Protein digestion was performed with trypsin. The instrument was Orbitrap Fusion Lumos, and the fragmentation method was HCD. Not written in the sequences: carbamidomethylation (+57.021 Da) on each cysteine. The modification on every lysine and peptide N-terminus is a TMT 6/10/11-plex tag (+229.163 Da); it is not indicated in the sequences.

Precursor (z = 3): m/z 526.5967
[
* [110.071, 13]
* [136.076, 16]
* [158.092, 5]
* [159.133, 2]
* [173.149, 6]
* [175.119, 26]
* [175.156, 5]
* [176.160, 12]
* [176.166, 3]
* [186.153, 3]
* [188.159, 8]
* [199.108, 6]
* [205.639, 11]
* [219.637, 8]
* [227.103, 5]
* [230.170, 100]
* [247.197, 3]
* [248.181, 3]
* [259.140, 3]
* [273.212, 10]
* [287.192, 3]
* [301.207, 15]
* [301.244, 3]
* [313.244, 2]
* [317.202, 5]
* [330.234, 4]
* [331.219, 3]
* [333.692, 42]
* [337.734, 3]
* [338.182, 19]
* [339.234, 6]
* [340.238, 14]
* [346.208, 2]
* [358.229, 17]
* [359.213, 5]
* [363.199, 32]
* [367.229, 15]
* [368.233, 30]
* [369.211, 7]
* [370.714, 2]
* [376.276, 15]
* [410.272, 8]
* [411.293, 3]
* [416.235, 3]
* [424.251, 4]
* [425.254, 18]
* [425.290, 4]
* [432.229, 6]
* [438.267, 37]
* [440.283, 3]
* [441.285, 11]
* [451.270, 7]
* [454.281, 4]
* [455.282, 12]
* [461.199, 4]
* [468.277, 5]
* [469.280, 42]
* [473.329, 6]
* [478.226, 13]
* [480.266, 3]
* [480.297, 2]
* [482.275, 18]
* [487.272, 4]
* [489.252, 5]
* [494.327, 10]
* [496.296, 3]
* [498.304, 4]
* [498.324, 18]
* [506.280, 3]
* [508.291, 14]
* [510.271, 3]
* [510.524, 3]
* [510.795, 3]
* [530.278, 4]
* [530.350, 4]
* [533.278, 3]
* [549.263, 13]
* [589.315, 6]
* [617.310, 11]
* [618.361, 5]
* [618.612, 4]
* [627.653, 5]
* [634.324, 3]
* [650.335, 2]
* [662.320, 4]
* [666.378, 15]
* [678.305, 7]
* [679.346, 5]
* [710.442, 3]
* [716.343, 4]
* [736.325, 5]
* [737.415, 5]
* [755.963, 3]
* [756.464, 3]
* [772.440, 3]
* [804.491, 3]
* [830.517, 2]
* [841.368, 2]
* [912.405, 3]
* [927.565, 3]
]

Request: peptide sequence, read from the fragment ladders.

Precursor: m/z 526.5967; charge: 3+; neutral mass: 1576.768 Da.

The y ladder begins at 19.018 (water plus a proton) and is read from the C-terminus:
y1 175.119: +156.101 = R
y3 363.199: +188.080 = a gap (could be G + M, or S + T, in either order)
y4 478.226: +115.027 = possibly D
y5 549.263: +71.037 = A
y6 678.305: +129.042 = E
y7 841.368: +163.063 = Y
y8 912.405: +71.037 = A
MH+ - last y ion: 665.37 = an open gap

b ions in order from the N-terminus, measured from a proton (1.007):
b1 301.207: +300.200 = A with the terminal +229.16
b2 438.267: +137.060 = H
b4 666.378: +228.111 = a gap (could be D + L/I, or E + V, or M + P, in either order)
b5 737.415: +71.037 = A

Combined: AH(228.111 Da)AYEA(115.027 Da)(188.080 Da)R. These steps give only the mass of each gap.

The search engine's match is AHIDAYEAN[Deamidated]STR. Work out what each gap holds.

ID weighs 228.111, for the gap of 228.111.
N[Deamidated] weighs 115.027, for the gap of 115.027.
ST weighs 188.080, for the gap of 188.080.
Total: 1576.768 Da calculated, 1576.768 Da from the precursor.

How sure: firm
Fragment annotation: 110.071 (Imm-H) | 136.076 (Imm-Y) | 158.092 (y(1)-NH3+) | 175.119 (y(1)+) | 219.637 (b(2)++) | 230.170 (cleaved tag) | 259.140 (y(2)-NH3+) | 273.212 (a(1)+) | 301.207 (b(1)+) | 333.692 (b(4)++) | 363.199 (y(3)+) | 369.211 (b(5)++) | 410.272 (a(2)+) | 438.267 (b(2)+) | 461.199 (y(4)-NH3+) | 478.226 (y(4)+) | 549.263 (y(5)+) | 666.378 (b(4)+) | 678.305 (y(6)+) | 737.415 (b(5)+) | 841.368 (y(7)+) | 912.405 (y(8)+)